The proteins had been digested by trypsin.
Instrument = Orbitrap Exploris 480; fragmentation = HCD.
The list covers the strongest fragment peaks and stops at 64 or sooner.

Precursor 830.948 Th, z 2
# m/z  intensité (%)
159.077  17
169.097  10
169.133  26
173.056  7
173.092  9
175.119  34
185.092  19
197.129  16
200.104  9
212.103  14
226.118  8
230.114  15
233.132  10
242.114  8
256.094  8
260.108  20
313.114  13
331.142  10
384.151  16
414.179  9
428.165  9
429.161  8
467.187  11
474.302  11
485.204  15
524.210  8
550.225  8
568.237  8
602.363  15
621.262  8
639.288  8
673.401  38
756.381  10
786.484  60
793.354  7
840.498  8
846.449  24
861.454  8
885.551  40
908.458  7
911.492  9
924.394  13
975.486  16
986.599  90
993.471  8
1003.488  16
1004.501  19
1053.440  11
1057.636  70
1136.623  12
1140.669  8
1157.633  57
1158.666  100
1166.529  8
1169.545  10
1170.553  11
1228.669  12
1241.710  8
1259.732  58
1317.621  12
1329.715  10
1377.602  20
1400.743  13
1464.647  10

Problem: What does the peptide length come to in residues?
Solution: Residues: 17.

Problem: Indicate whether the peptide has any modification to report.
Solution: No modification to report.

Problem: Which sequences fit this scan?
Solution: AGDGTTTATVLAQSIVR
Confidence: very strong, 99%

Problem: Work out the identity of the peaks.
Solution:
- 159.077: internal GT
- 173.056: internal GD
- 173.092: internal TA
- 175.119: y1
- 200.104: internal AQ
- 384.151: b5-H2O
- 474.302: y4
- 485.204: b6-H2O
- 602.363: y5
- 673.401: y6
- 786.484: y7
- 885.551: y8
- 986.599: y9
- 1057.636: y10
- 1140.669: y11-H2O
- 1170.553: b13-NH3
- 1241.710: y12-H2O
- 1259.732: y12

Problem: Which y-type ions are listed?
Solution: y1, y4, y5, y6, y7, y8, y9, y10 and y12.

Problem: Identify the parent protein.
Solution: Chaperonin GroEL (groEL, Q1LQS4), residues 85 to 101.

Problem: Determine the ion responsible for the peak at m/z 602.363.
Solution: It is y5 at m/z 602.363: the last 5 residues (QSIVR), charge 1+.

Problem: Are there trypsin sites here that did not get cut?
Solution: Zero missed sites.